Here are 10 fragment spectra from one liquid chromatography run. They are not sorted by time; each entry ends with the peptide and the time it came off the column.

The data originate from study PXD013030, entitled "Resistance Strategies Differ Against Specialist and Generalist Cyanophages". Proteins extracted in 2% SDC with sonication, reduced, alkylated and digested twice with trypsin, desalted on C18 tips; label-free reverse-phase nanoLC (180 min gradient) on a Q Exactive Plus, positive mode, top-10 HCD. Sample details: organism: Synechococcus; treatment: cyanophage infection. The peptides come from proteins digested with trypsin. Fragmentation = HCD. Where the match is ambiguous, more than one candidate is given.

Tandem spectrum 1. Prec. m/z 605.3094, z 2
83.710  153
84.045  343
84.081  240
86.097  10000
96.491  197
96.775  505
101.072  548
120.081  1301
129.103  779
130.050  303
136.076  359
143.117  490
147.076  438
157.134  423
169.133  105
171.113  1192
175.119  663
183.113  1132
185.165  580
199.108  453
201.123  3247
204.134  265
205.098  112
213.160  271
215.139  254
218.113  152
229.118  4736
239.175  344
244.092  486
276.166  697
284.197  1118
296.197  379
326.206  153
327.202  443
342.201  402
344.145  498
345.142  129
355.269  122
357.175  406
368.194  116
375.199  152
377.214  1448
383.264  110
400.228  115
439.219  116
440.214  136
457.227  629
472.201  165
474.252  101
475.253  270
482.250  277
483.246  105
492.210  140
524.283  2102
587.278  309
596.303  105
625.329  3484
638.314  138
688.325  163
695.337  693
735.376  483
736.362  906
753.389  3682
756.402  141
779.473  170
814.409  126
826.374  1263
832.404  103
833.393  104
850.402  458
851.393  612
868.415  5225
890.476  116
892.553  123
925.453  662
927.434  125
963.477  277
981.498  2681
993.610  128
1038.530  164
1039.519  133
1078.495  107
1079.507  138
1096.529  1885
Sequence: LDLDQTFTTR (0.99)
Labelled peaks: 175.12 y1, 276.17 y2, 377.21 y3, 524.28 y4, 625.33 y5, 753.39 y6, 868.42 y7, 981.50 y8, 1096.53 y9, 229.12 b2, 342.20 b3, 457.23 b4, 833.39 b7, 735.38 y6-H2O, 736.36 y6-NH3, 368.19 y6-H2O++, 850.40 y7-H2O, 851.39 y7-NH3, 963.48 y8-H2O, 482.25 y8-H2O++, 1079.51 y9-NH3, 439.22 b4-H2O, 201.12 a2, 596.30 p-H2O++, 244.09 DQ internal, 344.15 DLD internal, 345.14 DQT internal, 357.18 LDQ internal, 472.20 DLDQ internal, 492.21 DQTF internal, 84.05 immonium Q-NH3, 86.10 immonium L/I, 101.07 immonium Q, 120.08 immonium F
Retention time: 133.0 min

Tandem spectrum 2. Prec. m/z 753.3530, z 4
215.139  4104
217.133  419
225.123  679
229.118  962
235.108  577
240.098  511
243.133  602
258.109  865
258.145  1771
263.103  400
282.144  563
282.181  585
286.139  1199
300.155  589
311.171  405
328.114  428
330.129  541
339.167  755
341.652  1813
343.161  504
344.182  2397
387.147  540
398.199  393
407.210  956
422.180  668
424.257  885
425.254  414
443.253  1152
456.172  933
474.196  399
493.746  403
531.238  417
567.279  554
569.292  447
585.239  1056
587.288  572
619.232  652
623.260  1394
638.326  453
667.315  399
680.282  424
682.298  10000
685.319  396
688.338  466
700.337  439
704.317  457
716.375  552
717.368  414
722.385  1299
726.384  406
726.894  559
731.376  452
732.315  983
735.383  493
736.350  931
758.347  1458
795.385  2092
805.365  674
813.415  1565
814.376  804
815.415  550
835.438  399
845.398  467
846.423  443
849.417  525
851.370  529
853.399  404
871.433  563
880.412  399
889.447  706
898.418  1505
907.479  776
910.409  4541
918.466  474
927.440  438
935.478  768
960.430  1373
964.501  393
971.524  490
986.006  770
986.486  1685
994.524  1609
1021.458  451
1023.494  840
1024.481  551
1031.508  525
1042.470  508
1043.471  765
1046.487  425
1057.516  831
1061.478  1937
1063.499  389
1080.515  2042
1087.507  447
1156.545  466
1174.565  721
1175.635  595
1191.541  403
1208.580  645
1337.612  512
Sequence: TIEVPDDQYILDAAEEQGIDLPYSC(cam)R (0.99)
Labelled peaks: 422.18 y3, 682.30 y5, 341.65 y5++, 795.39 y6, 398.20 y6++, 910.41 y7, 1023.49 y8, 1080.52 y9, 1208.58 y10, 1337.61 y11, 215.14 b2, 344.18 b3, 443.25 b4, 898.42 b8, 1061.48 b9, 1174.57 b10, 1063.50 y9-NH3, 1191.54 y10-NH3, 880.41 b8-H2O, 1043.47 b9-H2O, 1156.55 b10-H2O, 225.12 IE-H2O internal, 229.12 EV internal, 240.10 EQ-H2O internal, 243.13 IE internal, 258.11 EQ internal, 286.14 GID internal, 300.16 LDA internal, 328.11 PDD internal, 330.13 AEE internal, 456.17 PDDQ internal, 619.23 PDDQY internal, 732.32 PDDQYI internal
Retention time: 219.4 min

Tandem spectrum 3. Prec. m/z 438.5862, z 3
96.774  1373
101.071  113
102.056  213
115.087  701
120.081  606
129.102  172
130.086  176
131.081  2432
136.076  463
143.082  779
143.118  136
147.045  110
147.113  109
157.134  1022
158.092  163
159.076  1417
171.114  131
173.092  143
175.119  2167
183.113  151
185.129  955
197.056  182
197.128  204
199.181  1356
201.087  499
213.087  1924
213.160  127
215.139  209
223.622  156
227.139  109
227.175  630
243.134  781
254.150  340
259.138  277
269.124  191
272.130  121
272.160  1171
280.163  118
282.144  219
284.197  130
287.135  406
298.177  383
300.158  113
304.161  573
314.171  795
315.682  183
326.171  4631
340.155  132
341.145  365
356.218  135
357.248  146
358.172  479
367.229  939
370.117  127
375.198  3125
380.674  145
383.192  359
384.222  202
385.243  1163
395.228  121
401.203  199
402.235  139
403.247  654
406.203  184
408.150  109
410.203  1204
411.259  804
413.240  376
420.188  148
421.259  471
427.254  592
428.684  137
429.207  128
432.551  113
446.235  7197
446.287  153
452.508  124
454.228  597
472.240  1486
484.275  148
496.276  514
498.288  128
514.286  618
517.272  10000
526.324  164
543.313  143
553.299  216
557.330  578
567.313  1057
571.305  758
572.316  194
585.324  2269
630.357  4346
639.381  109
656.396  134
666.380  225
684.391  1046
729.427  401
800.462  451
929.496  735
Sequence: SALIEAVLAAAER (0.99)
Labelled peaks: 175.12 y1, 304.16 y2, 375.20 y3, 446.24 y4, 223.62 y4++, 517.27 y5, 259.14 y5++, 630.36 y6, 315.68 y6++, 729.43 y7, 800.46 y8, 929.50 y9, 159.08 b2, 272.16 b3, 385.24 b4, 514.29 b5, 585.32 b6, 684.39 b7, 158.09 y1-NH3, 287.14 y2-NH3, 358.17 y3-NH3, 429.21 y4-NH3, 254.15 b3-H2O, 496.28 b5-H2O, 567.31 b6-H2O, 666.38 b7-H2O, 131.08 a2, 357.25 a4, 557.33 a6, 656.40 a7, 115.09 AA-CO internal, 143.08 AA internal, 143.12 AV-CO internal, 157.13 AL-CO internal, 171.11 AV internal, 173.09 EA-CO internal, 185.13 AL internal, 199.18 LI-CO internal, 201.09 EA internal, 213.16 VL internal, 215.14 IE-CO internal, 227.18 LI internal, 243.13 IE internal, 282.14 EAV-H2O internal, 284.20 AVL internal, 300.16 EAV internal, 314.17 IEA internal, 356.22 LIE internal, 413.24 IEAV internal, 427.25 ALIE internal, 102.06 immonium E
Retention time: 216.3 min

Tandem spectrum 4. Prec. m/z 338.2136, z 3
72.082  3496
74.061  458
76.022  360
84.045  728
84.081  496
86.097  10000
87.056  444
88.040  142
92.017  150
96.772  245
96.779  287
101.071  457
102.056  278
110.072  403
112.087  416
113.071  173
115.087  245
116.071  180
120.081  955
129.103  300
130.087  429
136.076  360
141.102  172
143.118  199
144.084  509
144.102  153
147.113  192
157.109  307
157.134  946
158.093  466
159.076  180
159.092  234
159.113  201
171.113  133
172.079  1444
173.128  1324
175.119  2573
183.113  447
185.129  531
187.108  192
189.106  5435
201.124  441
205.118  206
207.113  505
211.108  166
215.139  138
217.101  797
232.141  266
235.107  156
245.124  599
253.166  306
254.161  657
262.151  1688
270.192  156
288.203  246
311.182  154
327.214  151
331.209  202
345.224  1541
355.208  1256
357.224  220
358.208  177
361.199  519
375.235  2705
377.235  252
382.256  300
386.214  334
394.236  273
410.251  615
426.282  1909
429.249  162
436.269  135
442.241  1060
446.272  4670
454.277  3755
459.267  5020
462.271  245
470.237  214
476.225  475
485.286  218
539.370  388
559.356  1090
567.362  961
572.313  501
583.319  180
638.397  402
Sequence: RPTVLALSR (0.99)
Labelled peaks: 175.12 y1, 262.15 y2, 375.24 y3, 446.27 y4, 559.36 y5, 254.16 b2, 355.21 b3, 454.28 b4, 567.36 b5, 638.40 b6, 157.11 y1-H2O, 158.09 y1-NH3, 245.12 y2-NH3, 357.22 y3-H2O, 358.21 y3-NH3, 429.25 y4-NH3, 436.27 b4-H2O, 327.21 a3, 426.28 a4, 539.37 a5, 157.13 LA-CO internal, 173.13 TV-CO internal, 183.11 TV-H2O internal, 185.13 LA internal, 201.12 TV internal, 72.08 immonium V, 74.06 immonium T, 86.10 immonium L/I, 112.09 immonium R-NH3
Retention time: 80.9 min

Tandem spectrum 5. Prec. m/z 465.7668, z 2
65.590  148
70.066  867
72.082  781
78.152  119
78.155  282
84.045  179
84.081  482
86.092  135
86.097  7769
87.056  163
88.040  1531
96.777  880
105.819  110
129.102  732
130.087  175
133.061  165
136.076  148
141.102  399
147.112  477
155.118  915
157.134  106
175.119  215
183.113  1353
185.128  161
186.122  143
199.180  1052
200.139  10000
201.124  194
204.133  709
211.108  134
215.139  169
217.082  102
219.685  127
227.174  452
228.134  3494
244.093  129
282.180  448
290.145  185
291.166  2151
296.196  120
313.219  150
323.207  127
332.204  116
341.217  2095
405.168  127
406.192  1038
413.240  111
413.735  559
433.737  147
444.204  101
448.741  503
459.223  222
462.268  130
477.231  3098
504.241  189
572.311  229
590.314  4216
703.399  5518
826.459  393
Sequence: NLLIADSGK (0.99)
Labelled peaks: 147.11 y1, 204.13 y2, 291.17 y3, 406.19 y4, 477.23 y5, 590.31 y6, 703.40 y7, 228.13 b2, 341.22 b3, 129.10 y1-H2O, 130.09 y1-NH3, 186.12 y2-H2O, 459.22 y5-H2O, 211.11 b2-NH3, 323.21 b3-H2O, 87.06 a1, 200.14 a2, 313.22 a3, 157.13 IA-CO internal, 185.13 IA internal, 199.18 LL-CO internal, 227.17 LL internal, 413.24 LIAD internal, 84.08 immonium K-NH3, 86.10 immonium L/I, 88.04 immonium D
Retention time: 91.0 min

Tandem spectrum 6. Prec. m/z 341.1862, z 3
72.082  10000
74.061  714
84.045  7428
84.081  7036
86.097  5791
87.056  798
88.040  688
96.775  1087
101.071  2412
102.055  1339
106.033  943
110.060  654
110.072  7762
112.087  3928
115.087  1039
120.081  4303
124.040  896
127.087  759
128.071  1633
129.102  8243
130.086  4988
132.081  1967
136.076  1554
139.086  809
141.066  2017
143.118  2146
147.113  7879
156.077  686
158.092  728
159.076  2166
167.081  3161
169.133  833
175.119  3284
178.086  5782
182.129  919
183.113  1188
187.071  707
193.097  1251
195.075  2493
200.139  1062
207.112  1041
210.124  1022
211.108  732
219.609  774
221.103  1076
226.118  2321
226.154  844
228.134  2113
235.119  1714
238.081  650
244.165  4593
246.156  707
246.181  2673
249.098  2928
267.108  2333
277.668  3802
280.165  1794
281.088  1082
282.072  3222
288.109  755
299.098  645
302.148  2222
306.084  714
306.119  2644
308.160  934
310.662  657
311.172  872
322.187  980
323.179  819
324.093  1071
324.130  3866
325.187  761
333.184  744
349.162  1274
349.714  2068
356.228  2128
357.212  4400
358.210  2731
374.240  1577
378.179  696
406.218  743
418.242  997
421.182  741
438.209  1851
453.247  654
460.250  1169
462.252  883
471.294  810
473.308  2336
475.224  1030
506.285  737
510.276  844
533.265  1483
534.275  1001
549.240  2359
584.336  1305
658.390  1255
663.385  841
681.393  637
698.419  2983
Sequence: GEHPQVQVK (0.99)
Labelled peaks: 147.11 y1, 74.06 y1++, 246.18 y2, 374.24 y3, 473.31 y4, 698.42 y6, 349.71 y6++, 418.24 y7++, 187.07 b2, 324.13 b3, 421.18 b4, 549.24 b5, 129.10 y1-H2O, 130.09 y1-NH3, 356.23 y3-H2O, 357.21 y3-NH3, 584.34 y5-NH3, 681.39 y6-NH3, 306.12 b3-H2O, 159.08 a2, 325.19 PQV internal, 453.25 PQVQ internal, 72.08 immonium V, 84.05 immonium E-H2O, 84.08 immonium K-NH3, 101.07 immonium Q, 102.06 immonium E, 110.07 immonium H
Retention time: 46.5 min

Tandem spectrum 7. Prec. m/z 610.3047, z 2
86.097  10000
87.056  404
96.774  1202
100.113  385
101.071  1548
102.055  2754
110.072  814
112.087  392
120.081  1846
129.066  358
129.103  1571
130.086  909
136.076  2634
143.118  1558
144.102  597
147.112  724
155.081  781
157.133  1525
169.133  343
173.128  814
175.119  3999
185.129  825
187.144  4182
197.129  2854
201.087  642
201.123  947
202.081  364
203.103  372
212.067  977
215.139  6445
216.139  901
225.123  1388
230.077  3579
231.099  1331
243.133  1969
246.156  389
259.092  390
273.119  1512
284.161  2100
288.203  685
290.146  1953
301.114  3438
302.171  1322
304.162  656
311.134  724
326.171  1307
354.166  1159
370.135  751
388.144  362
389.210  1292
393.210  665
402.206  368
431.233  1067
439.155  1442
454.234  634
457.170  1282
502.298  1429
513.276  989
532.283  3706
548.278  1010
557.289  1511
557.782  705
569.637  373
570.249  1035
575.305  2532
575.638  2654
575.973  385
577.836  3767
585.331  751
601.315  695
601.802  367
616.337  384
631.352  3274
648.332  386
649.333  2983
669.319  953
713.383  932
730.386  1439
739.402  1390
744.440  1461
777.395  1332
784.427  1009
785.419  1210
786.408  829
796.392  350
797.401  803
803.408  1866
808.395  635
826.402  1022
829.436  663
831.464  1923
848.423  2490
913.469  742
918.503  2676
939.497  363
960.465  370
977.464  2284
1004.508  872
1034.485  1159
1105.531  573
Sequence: ELEAQM(ox)LVDR (0.99)
Labelled peaks: 175.12 y1, 290.15 y2, 389.21 y3, 502.30 y4, 649.33 y5, 777.40 y6, 848.42 y7, 977.46 y8, 243.13 b2, 273.12 y2-NH3, 585.33 y5-CH4SO, 784.43 y7-CH4SO, 913.47 y8-CH4SO, 225.12 b2-H2O, 354.17 b3-H2O, 102.06 a1, 215.14 a2, 86.10 immonium L/I, 101.07 immonium Q, 112.09 immonium R-NH3
Retention time: 111.4 min

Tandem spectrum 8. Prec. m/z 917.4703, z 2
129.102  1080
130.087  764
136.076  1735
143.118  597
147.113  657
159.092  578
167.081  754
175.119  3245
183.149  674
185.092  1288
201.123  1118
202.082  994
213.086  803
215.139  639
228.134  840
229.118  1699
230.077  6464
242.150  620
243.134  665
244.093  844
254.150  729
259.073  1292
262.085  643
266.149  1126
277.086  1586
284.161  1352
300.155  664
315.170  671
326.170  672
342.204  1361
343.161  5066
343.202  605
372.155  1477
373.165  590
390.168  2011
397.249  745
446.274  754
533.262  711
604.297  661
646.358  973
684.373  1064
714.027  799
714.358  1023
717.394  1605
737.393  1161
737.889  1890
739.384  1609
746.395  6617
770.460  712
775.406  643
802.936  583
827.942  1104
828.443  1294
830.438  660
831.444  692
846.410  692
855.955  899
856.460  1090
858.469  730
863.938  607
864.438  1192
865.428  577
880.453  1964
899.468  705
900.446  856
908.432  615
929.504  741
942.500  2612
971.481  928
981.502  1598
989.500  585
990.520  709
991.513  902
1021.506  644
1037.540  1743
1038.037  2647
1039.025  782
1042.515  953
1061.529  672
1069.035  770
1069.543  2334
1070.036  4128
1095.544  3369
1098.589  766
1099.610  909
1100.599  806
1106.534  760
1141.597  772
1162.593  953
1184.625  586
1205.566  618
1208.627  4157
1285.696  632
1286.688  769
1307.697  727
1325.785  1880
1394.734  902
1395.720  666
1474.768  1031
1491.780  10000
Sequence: NDIPSVLNTYAAETGLR (0.99)
Labelled peaks: 175.12 y1, 446.27 y4, 646.36 y6, 717.39 y7, 880.45 y8, 981.50 y9, 1095.54 y10, 1208.63 y11, 1307.70 y12, 1394.73 y13, 1491.78 y14, 746.40 y14++, 802.94 y15++, 230.08 b2, 343.16 b3, 737.39 y14-H2O++, 202.08 a2, 315.17 a3, 167.08 PS-H2O internal, 185.09 PS internal, 201.12 DI-CO internal, 228.13 LN internal, 229.12 DI internal, 266.15 PSV-H2O internal, 284.16 PSV internal, 326.17 DIP internal, 136.08 immonium Y, 737.89 y14-H2O++ iso1
Retention time: 188.6 min

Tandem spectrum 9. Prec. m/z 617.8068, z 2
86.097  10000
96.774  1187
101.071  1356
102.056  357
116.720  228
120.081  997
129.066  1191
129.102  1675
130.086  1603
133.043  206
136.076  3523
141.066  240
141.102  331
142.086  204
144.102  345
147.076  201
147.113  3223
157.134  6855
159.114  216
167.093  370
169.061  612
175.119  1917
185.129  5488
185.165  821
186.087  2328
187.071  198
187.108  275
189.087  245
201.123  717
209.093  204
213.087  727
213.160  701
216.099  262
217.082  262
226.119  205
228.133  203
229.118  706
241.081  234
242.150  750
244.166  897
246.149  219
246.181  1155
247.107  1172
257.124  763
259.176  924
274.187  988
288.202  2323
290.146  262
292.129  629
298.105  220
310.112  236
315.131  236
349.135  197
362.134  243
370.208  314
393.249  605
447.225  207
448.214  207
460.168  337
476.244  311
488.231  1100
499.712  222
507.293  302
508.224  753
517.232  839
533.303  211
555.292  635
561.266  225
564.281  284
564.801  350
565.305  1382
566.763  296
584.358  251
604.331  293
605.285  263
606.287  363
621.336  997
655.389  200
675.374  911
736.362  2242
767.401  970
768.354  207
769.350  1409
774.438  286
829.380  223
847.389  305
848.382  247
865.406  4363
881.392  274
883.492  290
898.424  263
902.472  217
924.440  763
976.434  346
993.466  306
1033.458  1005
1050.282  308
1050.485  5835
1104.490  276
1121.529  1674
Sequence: LAGQEDNNFVK (0.99)
Labelled peaks: 147.11 y1, 246.18 y2, 393.25 y3, 507.29 y4, 621.34 y5, 736.36 y6, 865.41 y7, 993.47 y8, 1050.49 y9, 1121.53 y10, 561.27 y10++, 185.13 b2, 242.15 b3, 370.21 b4, 129.10 y1-H2O, 130.09 y1-NH3, 847.39 y7-H2O, 848.38 y7-NH3, 976.43 y8-NH3, 488.23 y8-H2O++, 1033.46 y9-NH3, 517.23 y9-NH3++, 1104.49 y10-NH3, 157.13 a2, 129.07 AG internal, 186.09 GQ internal, 257.12 AGQ internal, 315.13 GQE internal, 86.10 immonium L/I, 101.07 immonium Q, 102.06 immonium E, 120.08 immonium F
Retention time: 78.9 min

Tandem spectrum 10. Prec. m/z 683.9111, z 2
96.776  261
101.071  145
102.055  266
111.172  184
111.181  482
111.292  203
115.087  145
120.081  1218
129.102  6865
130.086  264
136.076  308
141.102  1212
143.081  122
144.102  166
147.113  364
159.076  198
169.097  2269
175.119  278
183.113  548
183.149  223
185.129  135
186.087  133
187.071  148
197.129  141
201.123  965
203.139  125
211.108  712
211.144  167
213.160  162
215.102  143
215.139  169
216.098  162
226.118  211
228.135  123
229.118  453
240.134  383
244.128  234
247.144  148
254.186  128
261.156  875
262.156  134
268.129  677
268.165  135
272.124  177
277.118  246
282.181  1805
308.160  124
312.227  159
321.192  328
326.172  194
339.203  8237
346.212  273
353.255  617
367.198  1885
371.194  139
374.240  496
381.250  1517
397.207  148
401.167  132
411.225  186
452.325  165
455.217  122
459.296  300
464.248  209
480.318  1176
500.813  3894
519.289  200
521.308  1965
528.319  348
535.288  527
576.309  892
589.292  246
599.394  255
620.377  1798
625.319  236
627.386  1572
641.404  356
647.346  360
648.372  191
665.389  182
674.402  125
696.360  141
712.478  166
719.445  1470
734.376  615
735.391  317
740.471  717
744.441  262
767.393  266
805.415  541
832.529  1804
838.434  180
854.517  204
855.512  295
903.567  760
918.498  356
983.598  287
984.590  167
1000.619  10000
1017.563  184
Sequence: (pyro)-QVGVPALVVFLNK (0.99)
Labelled peaks: 147.11 y1, 261.16 y2, 374.24 y3, 521.31 y4, 620.38 y5, 719.45 y6, 832.53 y7, 903.57 y8, 1000.62 y9, 500.81 y9++, 211.11 b2, 268.13 b3, 367.20 b4, 464.25 b5, 535.29 b6, 648.37 b7, 129.10 y1-H2O, 130.09 y1-NH3, 244.13 y2-NH3, 983.60 y9-NH3, 183.11 a2, 240.13 a3, 339.20 a4, 141.10 PA-CO internal, 169.10 PA internal, 185.13 AL internal, 197.13 VP internal, 213.16 LV internal, 228.14 LN internal, 247.14 VF internal, 268.17 VPA internal, 282.18 PAL internal, 312.23 LVV internal, 346.21 VVF internal, 381.25 VPAL internal, 459.30 LVVF internal, 480.32 PALVV internal, 627.39 PALVVF internal, 101.07 immonium Q, 120.08 immonium F
Retention time: 226.2 min